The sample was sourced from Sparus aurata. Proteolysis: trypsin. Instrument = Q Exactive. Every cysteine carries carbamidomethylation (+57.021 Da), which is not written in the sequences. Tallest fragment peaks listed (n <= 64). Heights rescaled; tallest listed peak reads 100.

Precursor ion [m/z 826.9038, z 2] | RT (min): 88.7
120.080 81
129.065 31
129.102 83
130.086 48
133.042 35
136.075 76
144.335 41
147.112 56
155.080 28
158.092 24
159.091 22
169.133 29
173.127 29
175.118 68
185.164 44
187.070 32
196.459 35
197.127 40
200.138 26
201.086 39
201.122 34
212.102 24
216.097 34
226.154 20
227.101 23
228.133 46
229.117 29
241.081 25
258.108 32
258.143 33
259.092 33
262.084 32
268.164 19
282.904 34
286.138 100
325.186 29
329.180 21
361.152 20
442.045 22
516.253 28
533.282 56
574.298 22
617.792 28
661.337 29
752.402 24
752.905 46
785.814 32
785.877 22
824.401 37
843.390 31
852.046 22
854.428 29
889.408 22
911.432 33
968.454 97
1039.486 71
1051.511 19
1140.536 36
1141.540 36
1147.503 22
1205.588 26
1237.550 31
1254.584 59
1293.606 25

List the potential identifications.
ADVLNTAGSYGAPNFR 99%

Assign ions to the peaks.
[(175.118, "y1+ +R"), (533.282, "y4+ +PNF"), (661.337, "y6+ +GA"), (824.401, "y7+ +Y"), (911.432, "y8+ +S"), (968.454, "y9+ +G"), (1039.486, "y10+ +A"), (1140.536, "y11+ +T"), (1254.584, "y12+ +N"), (187.070, "b2+ +AD"), (286.138, "b3+ +V"), (158.092, "y1-NH3+"), (516.253, "y4-NH3+"), (1237.550, "y12-NH3+"), (258.143, "a3+"), (216.097, "internal AGS"), (329.180, "internal LNT"), (120.080, "imm F"), (136.075, "imm Y"), (1141.540, "y11+ isotope")]

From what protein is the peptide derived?
Paladin (PALD1, A0A671XW45), residues 134 to 149.

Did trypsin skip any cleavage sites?
No.

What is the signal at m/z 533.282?
m/z 533.282 is labelled y4+, which refers to the last 4 residues (PNFR), charge 1+.

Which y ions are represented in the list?
y1, y4, y6, y7, y8, y9, y10, y11 and y12.